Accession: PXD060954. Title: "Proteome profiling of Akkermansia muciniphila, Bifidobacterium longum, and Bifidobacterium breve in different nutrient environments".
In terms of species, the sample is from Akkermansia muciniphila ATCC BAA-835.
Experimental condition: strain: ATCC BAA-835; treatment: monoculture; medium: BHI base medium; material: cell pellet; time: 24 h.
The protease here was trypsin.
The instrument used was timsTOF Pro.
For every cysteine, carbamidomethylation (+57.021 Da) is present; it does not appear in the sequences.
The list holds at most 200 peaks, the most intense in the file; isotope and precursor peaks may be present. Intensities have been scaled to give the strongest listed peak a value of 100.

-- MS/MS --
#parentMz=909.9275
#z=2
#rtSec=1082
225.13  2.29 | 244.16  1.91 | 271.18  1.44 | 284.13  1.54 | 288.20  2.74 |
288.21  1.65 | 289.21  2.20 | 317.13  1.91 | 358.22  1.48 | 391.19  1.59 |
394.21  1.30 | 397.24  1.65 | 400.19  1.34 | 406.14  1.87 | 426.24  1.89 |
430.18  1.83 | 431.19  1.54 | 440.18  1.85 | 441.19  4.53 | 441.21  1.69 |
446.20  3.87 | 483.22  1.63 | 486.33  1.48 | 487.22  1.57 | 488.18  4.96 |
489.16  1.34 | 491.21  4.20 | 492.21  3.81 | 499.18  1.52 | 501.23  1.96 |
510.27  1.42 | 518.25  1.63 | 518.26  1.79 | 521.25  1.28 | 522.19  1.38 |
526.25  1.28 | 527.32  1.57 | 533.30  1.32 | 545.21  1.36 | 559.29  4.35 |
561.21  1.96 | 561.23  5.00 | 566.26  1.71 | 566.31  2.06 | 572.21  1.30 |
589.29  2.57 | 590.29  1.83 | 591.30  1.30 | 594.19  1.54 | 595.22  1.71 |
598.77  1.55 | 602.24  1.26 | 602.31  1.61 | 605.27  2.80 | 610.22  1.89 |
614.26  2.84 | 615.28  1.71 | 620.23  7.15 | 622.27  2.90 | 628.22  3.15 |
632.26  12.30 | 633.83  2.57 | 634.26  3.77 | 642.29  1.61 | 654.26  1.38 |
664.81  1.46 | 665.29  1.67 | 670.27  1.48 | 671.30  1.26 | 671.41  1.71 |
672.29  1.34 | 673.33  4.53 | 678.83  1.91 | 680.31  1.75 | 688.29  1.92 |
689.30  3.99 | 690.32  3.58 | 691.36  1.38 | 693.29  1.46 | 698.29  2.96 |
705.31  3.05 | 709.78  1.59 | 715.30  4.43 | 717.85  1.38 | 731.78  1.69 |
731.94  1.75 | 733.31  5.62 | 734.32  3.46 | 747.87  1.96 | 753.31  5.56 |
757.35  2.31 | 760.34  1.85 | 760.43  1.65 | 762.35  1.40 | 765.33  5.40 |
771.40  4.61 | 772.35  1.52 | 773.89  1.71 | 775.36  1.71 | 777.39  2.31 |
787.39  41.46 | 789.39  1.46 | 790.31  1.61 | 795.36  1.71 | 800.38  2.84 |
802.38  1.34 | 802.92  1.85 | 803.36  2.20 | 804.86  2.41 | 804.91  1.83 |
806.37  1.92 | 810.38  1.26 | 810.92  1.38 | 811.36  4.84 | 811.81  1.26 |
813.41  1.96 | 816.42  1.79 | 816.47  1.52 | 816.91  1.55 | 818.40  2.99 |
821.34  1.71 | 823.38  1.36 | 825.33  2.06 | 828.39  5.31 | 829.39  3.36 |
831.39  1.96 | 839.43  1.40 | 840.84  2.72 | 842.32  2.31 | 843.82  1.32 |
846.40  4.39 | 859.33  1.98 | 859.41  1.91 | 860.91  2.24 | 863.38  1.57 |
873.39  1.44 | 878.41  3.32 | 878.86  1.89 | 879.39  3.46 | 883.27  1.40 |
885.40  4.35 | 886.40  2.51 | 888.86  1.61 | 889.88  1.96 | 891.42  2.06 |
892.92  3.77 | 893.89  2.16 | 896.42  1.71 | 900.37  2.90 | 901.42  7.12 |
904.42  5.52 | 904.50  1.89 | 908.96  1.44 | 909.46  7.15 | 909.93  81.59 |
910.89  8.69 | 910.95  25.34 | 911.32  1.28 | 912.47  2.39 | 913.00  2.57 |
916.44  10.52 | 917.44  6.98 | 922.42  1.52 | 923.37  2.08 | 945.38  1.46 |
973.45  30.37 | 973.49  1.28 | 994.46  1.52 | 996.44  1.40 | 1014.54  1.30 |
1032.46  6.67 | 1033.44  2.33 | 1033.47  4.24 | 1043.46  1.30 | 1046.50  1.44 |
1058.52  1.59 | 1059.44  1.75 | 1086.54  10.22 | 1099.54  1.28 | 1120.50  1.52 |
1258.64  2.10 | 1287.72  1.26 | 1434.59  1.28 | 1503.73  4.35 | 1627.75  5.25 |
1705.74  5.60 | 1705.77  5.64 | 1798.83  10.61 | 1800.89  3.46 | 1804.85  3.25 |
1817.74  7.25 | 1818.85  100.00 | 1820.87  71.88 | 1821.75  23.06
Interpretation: INW[Dioxidation]DATLGEPTADDLR
Estimated confidence: probable, 85%
Next best: none
Elemental formula: C77H119N21O30 | Monoisotopic mass: 1817.8432 Da | Precursor error: -1.5 ppm | Intensity explained: 42% | Backbone bonds with an ion: 9 of 15 | Protein match: Uncharacterized protein (Amuc_1127, B2UR68) | Protein positions: 121-136 | Organism: Akkermansia muciniphila | Neutral mass: 1817.840 Da | Order taken from the database: N2-W3, P10-A12, D13-R16
Fragment annotation: 518.26: y4, 787.39: y7 +PTA, 916.44: y8 +E, 973.45: y9 +G, 1086.54: y10 +L, 1258.64: y12 +AT, 1705.77: y15 +NW[Dioxidation]D, 446.20: b3 +INW[Dioxidation], 561.23: b4 +D, 632.26: b5 +A, 733.31: b6 +T, 846.40: b7 +L, 1032.46: b9 +GE, 271.18: y2-NH3, 501.23: y4-NH3, 614.26: b5-H2O, 715.30: b6-H2O, 828.39: b7-H2O, 818.40: a7, 901.42: precursor-NH3²⁺, 909.93: precursor²⁺, 1818.85: precursor, 734.32: b6 13C, 829.39: b7-H2O 13C, 917.44: y8 13C, 1033.47: b9 13C